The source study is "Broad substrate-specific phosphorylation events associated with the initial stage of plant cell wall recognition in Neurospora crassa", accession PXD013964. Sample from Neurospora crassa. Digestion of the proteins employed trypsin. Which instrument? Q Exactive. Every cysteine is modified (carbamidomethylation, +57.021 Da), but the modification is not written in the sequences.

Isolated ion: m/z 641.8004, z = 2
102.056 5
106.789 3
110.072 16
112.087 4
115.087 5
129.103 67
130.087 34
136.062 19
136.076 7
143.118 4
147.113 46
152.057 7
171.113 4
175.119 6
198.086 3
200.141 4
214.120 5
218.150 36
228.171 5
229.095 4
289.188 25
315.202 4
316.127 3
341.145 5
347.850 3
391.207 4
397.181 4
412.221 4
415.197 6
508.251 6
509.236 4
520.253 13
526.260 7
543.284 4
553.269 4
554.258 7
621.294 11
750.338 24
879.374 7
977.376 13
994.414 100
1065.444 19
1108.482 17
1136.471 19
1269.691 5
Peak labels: 147.113 (y1); 218.150 (y2); 289.188 (y3); 391.207 (b3); 520.253 (b4); 621.294 (b5); 750.338 (b6); 879.374 (b7); 994.414 (b8); 1065.444 (b9); 1136.471 (b10); 129.103 (y1-H2O); 130.087 (y1-NH3); 1108.482 (y10-H2O); 977.376 (b8-NH3); 102.056 (Imm-E); 112.087 (Imm-R-NH3); 136.076 (Imm-Y)
Best match: RYAETEEDAAK 99%
Formula: C53H83N15O22 | Mass error: +2.0 ppm | Intensity explained: 75% | Cleavages seen: 8 of 10 | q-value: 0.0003 | Protein: Proteasome subunit beta (pcb-7, Q7S0B8) | Location: 193-203 | Organism: Neurospora crassa